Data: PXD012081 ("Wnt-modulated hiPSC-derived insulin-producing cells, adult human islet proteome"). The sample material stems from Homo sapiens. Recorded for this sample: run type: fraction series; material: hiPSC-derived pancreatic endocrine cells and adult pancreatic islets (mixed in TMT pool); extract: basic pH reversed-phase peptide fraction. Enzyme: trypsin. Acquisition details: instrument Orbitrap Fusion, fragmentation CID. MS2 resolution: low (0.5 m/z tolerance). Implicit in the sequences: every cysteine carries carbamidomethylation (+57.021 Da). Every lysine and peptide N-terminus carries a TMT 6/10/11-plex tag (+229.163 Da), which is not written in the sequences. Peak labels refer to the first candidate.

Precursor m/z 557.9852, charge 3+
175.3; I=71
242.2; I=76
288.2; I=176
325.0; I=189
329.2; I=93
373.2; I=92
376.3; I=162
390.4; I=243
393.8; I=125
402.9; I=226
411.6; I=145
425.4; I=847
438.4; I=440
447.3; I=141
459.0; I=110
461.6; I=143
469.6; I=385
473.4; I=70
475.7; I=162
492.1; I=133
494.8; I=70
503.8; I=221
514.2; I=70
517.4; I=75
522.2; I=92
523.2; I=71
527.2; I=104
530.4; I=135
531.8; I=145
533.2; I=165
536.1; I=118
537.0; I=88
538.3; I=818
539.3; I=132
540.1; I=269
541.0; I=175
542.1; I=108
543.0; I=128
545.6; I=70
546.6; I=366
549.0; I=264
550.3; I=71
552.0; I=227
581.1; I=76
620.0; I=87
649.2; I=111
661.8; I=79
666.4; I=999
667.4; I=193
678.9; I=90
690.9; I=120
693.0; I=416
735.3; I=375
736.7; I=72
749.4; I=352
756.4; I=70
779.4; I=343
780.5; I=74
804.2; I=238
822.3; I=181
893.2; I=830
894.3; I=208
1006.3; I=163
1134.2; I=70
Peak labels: y1+ 175.3, y2+ 288.2, y4+ 538.3, y5+ 666.4, y6+ 779.4, y6++ 390.4, y8++ 469.6, y9++ 527.2, b1+ 329.2, b3+ 533.2, b5+ 735.3, b6+ 822.3, b6++ 411.6, b7+ 893.2, b7++ 447.3, b8++ 503.8, b11++ 693.0, b12++ 749.4, y5-NH3+ 649.2, b6-H2O++ 402.9, b7-H2O++ 438.4, b8-H2O++ 494.8, y7++ or y3+ 425.4, prec-H2O+++ 552.0, y4+ 13C 539.3, y5+ 13C 667.4, y6+ 13C 780.5, b7+ 13C 894.3
Proposed sequence: VFGSDSALQIHLR
ID confidence: 99%
Alternative assignments: none in contention
Precursor mass error: +1.8 ppm
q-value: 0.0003
Measured neutral mass: 1670.934 Da
Order not shown by the fragments: F2-G3, I10-H11